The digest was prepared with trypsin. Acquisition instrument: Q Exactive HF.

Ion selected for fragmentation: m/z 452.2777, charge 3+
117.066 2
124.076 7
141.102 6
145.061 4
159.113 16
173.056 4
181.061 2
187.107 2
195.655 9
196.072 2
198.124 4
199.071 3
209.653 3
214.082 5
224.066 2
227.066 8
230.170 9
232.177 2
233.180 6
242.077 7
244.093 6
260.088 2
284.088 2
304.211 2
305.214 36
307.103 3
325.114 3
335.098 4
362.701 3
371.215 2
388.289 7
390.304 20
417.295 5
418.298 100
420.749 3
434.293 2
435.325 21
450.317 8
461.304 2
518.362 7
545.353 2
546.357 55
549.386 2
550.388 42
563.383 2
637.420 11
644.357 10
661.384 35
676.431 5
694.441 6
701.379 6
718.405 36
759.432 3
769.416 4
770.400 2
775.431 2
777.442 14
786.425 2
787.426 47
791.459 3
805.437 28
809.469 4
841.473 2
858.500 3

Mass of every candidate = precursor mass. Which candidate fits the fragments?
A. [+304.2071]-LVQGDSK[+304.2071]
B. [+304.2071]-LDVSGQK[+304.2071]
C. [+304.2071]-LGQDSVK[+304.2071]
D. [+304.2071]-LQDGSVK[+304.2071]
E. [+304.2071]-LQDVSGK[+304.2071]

Option: D; peptide: [+304.2071]-LQDGSVK[+304.2071].

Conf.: 0.99
Ion assignments: y2 (550.388), y3 (637.420), y4 (694.441), y5 (809.469), b1 (418.298), b2 (546.357), b3 (661.384), b4 (718.405), b5 (805.437), y1-NH3 (434.293), y4-H2O (676.431), y5-H2O (791.459), b3-NH3 (644.357), b4-NH3 (701.379), b5-H2O (787.426), a1 (390.304), a2 (518.362), a5 (777.442), internal-GS-CO (117.066), internal-GS (145.061), internal-SV-CO (159.113), internal-DG (173.056), internal-SV (187.107), internal-DGS-H2O (242.077), internal-QD (244.093), internal-DGS (260.088), whole tag (305.214)